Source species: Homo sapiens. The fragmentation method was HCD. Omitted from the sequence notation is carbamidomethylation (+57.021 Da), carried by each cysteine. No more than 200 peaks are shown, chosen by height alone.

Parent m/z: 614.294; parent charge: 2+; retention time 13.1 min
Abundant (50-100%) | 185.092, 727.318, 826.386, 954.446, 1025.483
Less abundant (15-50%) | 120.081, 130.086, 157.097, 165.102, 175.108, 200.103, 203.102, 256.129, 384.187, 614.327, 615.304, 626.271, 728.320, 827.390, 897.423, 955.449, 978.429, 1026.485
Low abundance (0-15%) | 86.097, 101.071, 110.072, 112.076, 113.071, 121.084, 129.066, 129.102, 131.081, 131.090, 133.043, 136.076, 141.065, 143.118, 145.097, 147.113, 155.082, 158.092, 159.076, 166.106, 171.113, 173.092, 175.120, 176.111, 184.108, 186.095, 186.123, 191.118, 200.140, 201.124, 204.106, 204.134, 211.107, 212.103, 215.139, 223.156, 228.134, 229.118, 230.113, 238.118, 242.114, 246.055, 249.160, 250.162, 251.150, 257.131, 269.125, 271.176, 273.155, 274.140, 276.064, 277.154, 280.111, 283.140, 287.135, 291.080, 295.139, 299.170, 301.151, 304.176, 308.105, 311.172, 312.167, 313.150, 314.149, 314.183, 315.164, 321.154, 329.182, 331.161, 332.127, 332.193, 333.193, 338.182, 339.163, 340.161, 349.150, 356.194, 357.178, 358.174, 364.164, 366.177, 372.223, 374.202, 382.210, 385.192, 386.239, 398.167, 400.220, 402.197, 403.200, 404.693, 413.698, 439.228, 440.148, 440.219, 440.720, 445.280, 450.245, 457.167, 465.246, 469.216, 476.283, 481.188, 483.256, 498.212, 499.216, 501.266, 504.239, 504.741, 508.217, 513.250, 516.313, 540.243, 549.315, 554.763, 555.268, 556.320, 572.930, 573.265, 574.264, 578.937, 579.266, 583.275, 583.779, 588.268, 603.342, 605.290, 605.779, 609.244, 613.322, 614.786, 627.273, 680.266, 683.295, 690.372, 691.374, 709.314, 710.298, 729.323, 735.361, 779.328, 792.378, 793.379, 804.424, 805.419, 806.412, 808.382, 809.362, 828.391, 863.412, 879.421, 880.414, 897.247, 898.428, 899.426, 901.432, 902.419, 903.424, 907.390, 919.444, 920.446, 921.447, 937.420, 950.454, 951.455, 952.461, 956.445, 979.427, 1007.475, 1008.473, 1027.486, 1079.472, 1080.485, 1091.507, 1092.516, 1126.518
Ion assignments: 175.120 -> y1+ +R; 338.182 -> y2+ +Y; 498.212 -> y3+ +C; 626.271 -> y4+ +Q; 727.318 -> y5+ +T; 364.164 -> y5++; 826.386 -> y6+ +V; 413.698 -> y6++; 897.423 -> y7+ +A; 954.446 -> y8+ +G; 1025.483 -> y9+ +A; 513.250 -> y9++; 203.102 -> b2+ +TT; 274.140 -> b3+ +A; 331.161 -> b4+ +G; 402.197 -> b5+ +A; 501.266 -> b6+ +V; 158.092 -> y1-NH3+; 321.154 -> y2-NH3+; 481.188 -> y3-NH3+; 609.244 -> y4-NH3+; 709.314 -> y5-H2O+; 710.298 -> y5-NH3+; 808.382 -> y6-H2O+; 809.362 -> y6-NH3+; 404.693 -> y6-H2O++; 879.421 -> y7-H2O+; 937.420 -> y8-NH3+; 469.216 -> y8-NH3++; 1007.475 -> y9-H2O+; 504.239 -> y9-H2O++; 554.763 -> y10-H2O++; 185.092 -> b2-H2O+; 256.129 -> b3-H2O+; 313.150 -> b4-H2O+; 384.187 -> b5-H2O+; 483.256 -> b6-H2O+; 175.108 -> a2+; 374.202 -> a5+; 605.290 -> parent-H2O++; 605.779 -> parent-NH3++; 129.066 -> internal AG; 143.118 -> internal AV-CO; 145.097 -> internal TA-CO; 155.082 -> internal TA-H2O; 171.113 -> internal AV; 173.092 -> internal TA; 200.103 -> internal AGA; 201.124 -> internal VT; 212.103 -> internal TQ-H2O; 228.134 -> internal GAV; 230.113 -> internal TQ; 299.170 -> internal AGAV; 301.151 -> internal TAGA; 311.172 -> internal VTQ-H2O; 329.182 -> internal VTQ; 400.220 -> internal AVTQ; 101.071 -> imm. Q; 133.043 -> imm. C(cam); 136.076 -> imm. Y; 176.111 -> a2+ isotope; 186.095 -> b2-H2O+ isotope; 204.106 -> b2+ isotope; 257.131 -> b3-H2O+ isotope; 385.192 -> b5-H2O+ isotope; 403.200 -> b5+ isotope; 499.216 -> y3+ isotope; 504.741 -> y9-H2O++ isotope; 555.268 -> y10-H2O++ isotope; 627.273 -> y4+ isotope; 728.320 -> y5+ isotope; 729.323 -> y5+ 2nd isotope; 827.390 -> y6+ isotope; 828.391 -> y6+ 2nd isotope; 898.428 -> y7+ isotope; 899.426 -> y7+ 2nd isotope; 955.449 -> y8+ isotope; 956.445 -> y8+ 2nd isotope; 1008.473 -> y9-H2O+ isotope; 1026.485 -> y9+ isotope; 1027.486 -> y9+ 2nd isotope
Sequence: TTAGAVTQCYR 99%
Modified residues: only the fixed ones
Elemental formula: C50H82N16O18S
Matched intensity: 65%
Protein: Large ribosomal subunit protein eL20 (RPL18A, Q02543)
Location: 101-111
Species: Homo sapiens
Residues whose order the peaks leave open: none